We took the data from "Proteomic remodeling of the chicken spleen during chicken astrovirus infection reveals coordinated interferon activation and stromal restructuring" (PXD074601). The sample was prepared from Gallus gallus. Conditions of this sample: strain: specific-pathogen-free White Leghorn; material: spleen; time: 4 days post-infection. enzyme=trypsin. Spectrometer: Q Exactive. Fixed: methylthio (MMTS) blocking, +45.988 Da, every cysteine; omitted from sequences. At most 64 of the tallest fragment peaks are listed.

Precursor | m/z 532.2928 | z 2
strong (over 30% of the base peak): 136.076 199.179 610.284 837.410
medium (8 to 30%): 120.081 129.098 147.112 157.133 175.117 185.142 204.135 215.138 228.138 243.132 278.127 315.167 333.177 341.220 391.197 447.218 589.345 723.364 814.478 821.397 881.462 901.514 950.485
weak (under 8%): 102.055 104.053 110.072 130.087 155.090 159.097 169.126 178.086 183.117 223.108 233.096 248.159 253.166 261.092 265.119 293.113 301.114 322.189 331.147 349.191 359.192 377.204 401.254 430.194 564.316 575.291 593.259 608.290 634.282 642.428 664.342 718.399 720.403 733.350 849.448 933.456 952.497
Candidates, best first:
1. LINLYNEGK, 0.99
Mods: none
Elemental formula: C48H78N12O15
Precursor error: +0.1 ppm
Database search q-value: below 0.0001
From protein: Vesicle amine transport 1 (VAT1, A0A8V0ZQV0)
Location: 328-336
Taxon: Gallus gallus
Observed mass: 1062.571 Da
Annotated peaks: {"147.112": "y_1", "204.135": "y_2", "333.177": "y_3", "447.218": "y_4", "610.284": "y_5", "723.364": "y_6", "837.410": "y_7", "950.485": "y_8", "341.220": "b_3", "130.087": "y_1-NH3", "315.167": "y_3-H2O", "430.194": "y_4-NH3", "593.259": "y_5-NH3", "933.456": "y_8-NH3", "199.179": "a_2", "301.114": "int. NEG", "391.197": "int. NLY", "102.055": "imm. E", "136.076": "imm. Y"}